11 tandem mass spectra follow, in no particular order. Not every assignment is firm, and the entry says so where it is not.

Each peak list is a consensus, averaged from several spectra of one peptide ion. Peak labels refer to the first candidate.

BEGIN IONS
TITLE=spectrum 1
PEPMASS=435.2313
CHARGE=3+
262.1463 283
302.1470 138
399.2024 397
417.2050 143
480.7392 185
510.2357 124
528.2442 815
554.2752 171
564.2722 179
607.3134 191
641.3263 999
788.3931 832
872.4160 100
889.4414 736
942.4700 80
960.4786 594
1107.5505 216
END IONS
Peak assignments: y2 at 262.1463; y3 at 399.2024; internal PFAT at 417.2050; y8 2+ at 480.7392; y4-H2O at 510.2357; y4 at 528.2442; y9 2+ at 554.2752; internal PFATF at 564.2722; y5 at 641.3263; y6 at 788.3931; y7-NH3 at 872.4160; y7 at 889.4414; y8-H2O at 942.4700; y8 at 960.4786; y9 at 1107.5505
Candidates, best first:
* VPFATFLEHSR (confident)
Formula: C61H90N16O16 | Bonds covered: 8 of 10

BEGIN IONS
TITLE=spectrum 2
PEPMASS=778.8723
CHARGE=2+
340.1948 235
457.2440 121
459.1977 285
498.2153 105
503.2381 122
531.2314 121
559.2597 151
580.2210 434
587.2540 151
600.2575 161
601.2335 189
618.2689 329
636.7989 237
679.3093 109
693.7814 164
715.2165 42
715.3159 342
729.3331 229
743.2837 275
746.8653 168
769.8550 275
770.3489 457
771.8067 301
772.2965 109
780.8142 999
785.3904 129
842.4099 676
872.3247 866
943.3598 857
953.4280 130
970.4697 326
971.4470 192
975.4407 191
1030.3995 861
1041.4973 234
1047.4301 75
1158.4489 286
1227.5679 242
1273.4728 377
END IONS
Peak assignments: y3 at 340.1948; b4 at 459.1977; b5-H2O at 498.2153; a6 at 559.2597; b6 at 587.2540; b7 at 715.3159; y14 2+ at 729.3331; p-CH4SO 2+ at 746.8653; p-H2O 2+ at 769.8550; p-NH3 2+ at 770.3489; y7 at 785.3904; y8 at 842.4099; y9-NH3 at 953.4280; y9 at 970.4697; b10-NH3 at 1030.3995; y10 at 1041.4973; b10 at 1047.4301; y12 at 1227.5679
Candidates, best first:
* VTEEGAQGM(+15.99)QGLAIH (confident)
Formula: C64H105N19O24S | Bonds covered: 9 of 14

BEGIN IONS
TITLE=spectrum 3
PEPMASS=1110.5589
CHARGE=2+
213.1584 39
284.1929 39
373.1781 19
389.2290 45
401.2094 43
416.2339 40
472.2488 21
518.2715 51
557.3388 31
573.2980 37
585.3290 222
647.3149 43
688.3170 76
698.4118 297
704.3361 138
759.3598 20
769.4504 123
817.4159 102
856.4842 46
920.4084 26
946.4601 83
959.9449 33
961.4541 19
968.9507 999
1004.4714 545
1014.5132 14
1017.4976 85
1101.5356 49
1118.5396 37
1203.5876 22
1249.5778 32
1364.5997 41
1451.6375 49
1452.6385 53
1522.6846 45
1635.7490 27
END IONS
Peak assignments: b2 at 213.1584; b3 at 284.1929; internal APGF at 373.1781; y3 at 389.2290; y4 at 518.2715; a6 at 557.3388; internal PGFIAS at 573.2980; b6 at 585.3290; y5 at 647.3149; b7 at 698.4118; y6 at 704.3361; b8 at 769.4504; y7 at 817.4159; b9 at 856.4842; y8 at 946.4601; y18-H2O 2+ at 959.9449; y18 2+ at 968.9507; y19 2+ at 1004.4714; y9 at 1017.4976; p-H2O 2+ at 1101.5356; y10 at 1118.5396; b12 at 1203.5876; y11 at 1249.5778; y12 at 1364.5997; y13 at 1451.6375; y13 13C at 1452.6385; y14 at 1522.6846; y15 at 1635.7490
Candidates, best first:
* VIAPGFIASDMTAELGEELEK (confident)
Formula: C98H158N22O34S | Bonds covered: 15 of 20

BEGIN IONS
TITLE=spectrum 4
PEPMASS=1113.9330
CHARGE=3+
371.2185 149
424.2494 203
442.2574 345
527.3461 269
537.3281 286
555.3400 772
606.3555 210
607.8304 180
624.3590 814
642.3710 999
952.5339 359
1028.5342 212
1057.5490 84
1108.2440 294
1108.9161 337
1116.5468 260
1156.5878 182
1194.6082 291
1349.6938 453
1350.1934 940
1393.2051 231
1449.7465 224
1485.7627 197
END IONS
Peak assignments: b4 at 371.2185; b5-H2O at 424.2494; b5 at 442.2574; a6 at 527.3461; b6-H2O at 537.3281; b6 at 555.3400; y11 2+ at 607.8304; b7-H2O at 624.3590; b7 at 642.3710; b10 at 952.5339; p-NH3 3+ at 1108.2440; y22 2+ at 1194.6082; y25 2+ at 1349.6938; b27-H2O 2+ at 1350.1934; y26 2+ at 1393.2051; y27 2+ at 1449.7465
Candidates, best first:
* VASIALSPNVPGQIFMGVMVNPPKPGDISYLK (tentative)

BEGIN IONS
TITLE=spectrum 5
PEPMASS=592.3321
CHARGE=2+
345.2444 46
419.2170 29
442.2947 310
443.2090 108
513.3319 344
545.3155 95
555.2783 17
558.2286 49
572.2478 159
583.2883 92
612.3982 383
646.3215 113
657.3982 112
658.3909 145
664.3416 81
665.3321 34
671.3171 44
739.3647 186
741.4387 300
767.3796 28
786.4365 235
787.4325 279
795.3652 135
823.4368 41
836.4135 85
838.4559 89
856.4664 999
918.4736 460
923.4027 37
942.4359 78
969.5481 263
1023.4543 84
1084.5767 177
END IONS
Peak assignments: y3 at 345.2444; y4 at 442.2947; b4 at 443.2090; y5 at 513.3319; b5 at 572.2478; y6 at 612.3982; b6 at 671.3171; y7 at 741.4387; y8-H2O at 838.4559; y8 at 856.4664; y9 at 969.5481; y10 at 1084.5767
Candidates, best first:
* VDIDEVAPVVK (confident)
Formula: C53H90N12O18 | Bonds covered: 8 of 10

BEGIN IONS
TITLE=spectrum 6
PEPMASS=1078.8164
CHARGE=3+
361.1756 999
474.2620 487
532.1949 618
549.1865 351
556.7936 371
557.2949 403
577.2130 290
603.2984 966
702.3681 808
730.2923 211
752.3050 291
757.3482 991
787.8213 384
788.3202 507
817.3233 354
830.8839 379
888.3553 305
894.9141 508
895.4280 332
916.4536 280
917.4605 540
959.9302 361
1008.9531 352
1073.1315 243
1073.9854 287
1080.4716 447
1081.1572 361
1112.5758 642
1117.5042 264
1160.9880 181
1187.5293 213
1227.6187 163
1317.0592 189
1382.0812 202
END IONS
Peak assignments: y3 at 361.1756; y4 at 474.2620; b4 at 532.1949; y10 2+ at 556.7936; y10 2+ 13C at 557.2949; y5 at 603.2984; y6 at 702.3681; b6 at 730.2923; y14 2+ at 757.3482; b7 at 817.3233; y15 2+ at 830.8839; b8 at 888.3553; y17 2+ at 894.9141; y17 2+ 13C at 895.4280; y8 at 916.4536; y19 2+ at 1008.9531; p-NH3 3+ at 1073.1315; y10 at 1112.5758; y11 at 1227.6187
Candidates, best first:
* TWEDPTSANSEVEGAFGDNDPVDVVEIGER (confident)
Formula: C137H204N36O55 | Bonds covered: 15 of 29

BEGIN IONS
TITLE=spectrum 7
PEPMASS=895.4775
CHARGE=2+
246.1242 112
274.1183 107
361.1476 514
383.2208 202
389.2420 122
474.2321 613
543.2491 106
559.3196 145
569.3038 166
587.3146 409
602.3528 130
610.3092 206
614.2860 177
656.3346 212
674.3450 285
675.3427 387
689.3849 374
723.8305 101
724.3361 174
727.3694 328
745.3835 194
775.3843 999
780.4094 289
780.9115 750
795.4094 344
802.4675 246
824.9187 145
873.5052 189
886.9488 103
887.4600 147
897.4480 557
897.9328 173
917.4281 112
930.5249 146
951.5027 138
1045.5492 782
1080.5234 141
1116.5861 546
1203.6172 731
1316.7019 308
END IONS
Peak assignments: internal C(+57.02)I-CO at 246.1242; internal C(+57.02)I at 274.1183; b3 at 361.1476; y3 at 389.2420; b4 at 474.2321; a5 at 559.3196; b5-H2O at 569.3038; b5 at 587.3146; y5 at 602.3528; b6-H2O at 656.3346; b6 at 674.3450; y6 at 689.3849; b7-H2O at 727.3694; b7 at 745.3835; y15 2+ at 795.4094; y7 at 802.4675; y8 at 873.5052; p-NH3 2+ at 886.9488; p-NH3 2+ 13C at 887.4600; b9 at 917.4281; y9 at 930.5249; y10 at 1045.5492; y11 at 1116.5861; y12 at 1203.6172; y13 at 1316.7019
Candidates, best first:
* TVC(+57.02)ILSAN(+0.98)GAISNVTLR (confident)
Formula: C75H132N22O26S | Bonds covered: 12 of 16

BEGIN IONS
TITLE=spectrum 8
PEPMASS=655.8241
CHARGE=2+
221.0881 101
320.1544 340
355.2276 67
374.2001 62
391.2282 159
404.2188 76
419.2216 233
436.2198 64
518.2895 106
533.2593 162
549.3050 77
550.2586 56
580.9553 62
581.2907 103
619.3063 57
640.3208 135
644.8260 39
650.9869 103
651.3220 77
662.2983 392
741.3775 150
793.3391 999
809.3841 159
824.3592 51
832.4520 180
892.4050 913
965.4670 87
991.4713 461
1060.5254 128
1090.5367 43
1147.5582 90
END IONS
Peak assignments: b2 at 221.0881; b3 at 320.1544; internal GVVV at 355.2276; a4 at 391.2282; y4 at 404.2188; b4 at 419.2216; b5 at 518.2895; y5 at 533.2593; y6 at 662.2983; y7 at 793.3391; y8 at 892.4050; y9 at 991.4713; y10 at 1090.5367; y11 at 1147.5582
Candidates, best first:
* YGVVVMEEATGR (confident)
Formula: C56H91N15O19S | Bonds covered: 8 of 11

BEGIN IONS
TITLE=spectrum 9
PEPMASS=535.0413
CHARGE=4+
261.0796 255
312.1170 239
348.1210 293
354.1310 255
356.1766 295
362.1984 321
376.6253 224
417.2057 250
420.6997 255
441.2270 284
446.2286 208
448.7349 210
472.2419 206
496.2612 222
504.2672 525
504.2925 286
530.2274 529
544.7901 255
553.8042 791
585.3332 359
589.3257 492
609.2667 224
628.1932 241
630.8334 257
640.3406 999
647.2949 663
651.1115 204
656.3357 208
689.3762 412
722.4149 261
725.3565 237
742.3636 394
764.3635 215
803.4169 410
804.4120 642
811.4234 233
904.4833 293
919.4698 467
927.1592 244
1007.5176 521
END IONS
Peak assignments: internal SME at 348.1210; y9 2+ at 504.2672; y10-H2O 2+ at 544.7901; y10 2+ at 553.8042; y5 at 585.3332; y11 2+ at 589.3257; y12-H2O 2+ at 630.8334; b6 at 647.2949; y13 2+ at 689.3762; y6 at 722.4149; b7-H2O at 742.3636; y17 2+ at 919.4698; y9 at 1007.5176
Candidates, best first:
* VSISMELVTAVLGDHGQRPK (fairly confident)
Formula: C92H157N27O29S | Bonds covered: 8 of 19

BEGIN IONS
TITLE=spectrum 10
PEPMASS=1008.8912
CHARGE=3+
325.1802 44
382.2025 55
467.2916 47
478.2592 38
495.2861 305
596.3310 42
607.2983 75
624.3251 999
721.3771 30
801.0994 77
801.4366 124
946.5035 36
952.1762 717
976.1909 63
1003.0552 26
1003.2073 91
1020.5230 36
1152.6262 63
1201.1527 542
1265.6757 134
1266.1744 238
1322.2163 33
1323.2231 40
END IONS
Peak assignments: internal PNI at 325.1802; b4 at 382.2025; a5 at 467.2916; b5-NH3 at 478.2592; b5 at 495.2861; a6 at 596.3310; b6-NH3 at 607.2983; b6 at 624.3251; b7 at 721.3771; y26 3+ at 952.1762; y18 2+ at 1003.0552; p-NH3 3+ at 1003.2073; b10 at 1020.5230; y21 2+ at 1152.6262; y22 2+ at 1201.1527; y23 2+ at 1265.6757; y23 2+ 13C at 1266.1744; y24 2+ at 1322.2163
Candidates, best first:
* VAPNIEPPTTPLFLMQPRPPTPATIPTK (tentative)

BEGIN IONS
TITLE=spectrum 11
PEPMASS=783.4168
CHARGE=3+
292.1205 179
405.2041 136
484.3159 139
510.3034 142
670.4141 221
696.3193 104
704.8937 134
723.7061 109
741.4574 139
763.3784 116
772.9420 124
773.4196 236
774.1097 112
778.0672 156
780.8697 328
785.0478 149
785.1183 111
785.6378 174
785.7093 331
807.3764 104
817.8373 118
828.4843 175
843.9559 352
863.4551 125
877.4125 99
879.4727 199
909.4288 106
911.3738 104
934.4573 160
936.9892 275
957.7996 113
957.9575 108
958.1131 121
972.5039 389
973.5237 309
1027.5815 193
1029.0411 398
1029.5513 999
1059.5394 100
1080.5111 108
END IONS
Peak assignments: b2 at 292.1205; b3 at 405.2041; y4 at 484.3159; y6 at 670.4141; y7 at 741.4574; y8 at 828.4843; y16 2+ at 843.9559; y17 2+ at 879.4727; y18 2+ at 936.9892; y19 2+ at 972.5039; y20 2+ at 1029.0411
Candidates, best first:
* YQLADAAAHLHSELSASVPLVR (fairly confident)
Formula: C104H166N30O32 | Bonds covered: 9 of 21

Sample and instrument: The sample analysed here came from Zea mays. Dissociation method: CID.